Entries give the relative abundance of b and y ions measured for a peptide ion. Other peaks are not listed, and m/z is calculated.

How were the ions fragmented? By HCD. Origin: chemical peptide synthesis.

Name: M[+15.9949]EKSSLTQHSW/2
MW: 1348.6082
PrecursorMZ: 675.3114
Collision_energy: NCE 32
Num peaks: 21
205.097 26 y1
277.085 45 b2
292.129 63 y2
405.180 22 b3
429.188 85 y3
461.221 10 b8++
492.212 15 b4
529.750 81 b9++
537.272 31 y9++
557.247 10 y4
573.266 99 b10++
579.244 10 b5
658.294 33 y5
692.328 18 b6
771.378 15 y6
793.376 16 b7
858.410 36 y7
921.435 100 b8
945.442 85 y8
1058.494 11 b9
1073.537 35 y9

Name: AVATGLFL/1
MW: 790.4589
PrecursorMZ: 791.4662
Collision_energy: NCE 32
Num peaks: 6
171.113 54 b2
242.150 52 b3
279.170 100 y2
343.198 84 b4
400.219 64 b5
513.303 70 b6

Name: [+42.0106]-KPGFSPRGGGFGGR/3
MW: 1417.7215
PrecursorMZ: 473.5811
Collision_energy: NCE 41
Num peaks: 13
171.113 11 b1
175.119 16 y1
289.162 3 y3
430.728 14 y9++
436.230 3 y4
474.244 12 y10++
493.252 3 y5
547.778 16 y11++
550.273 3 y6
559.287 3 b5
576.289 100 y12++
607.295 24 y7
624.815 53 y13++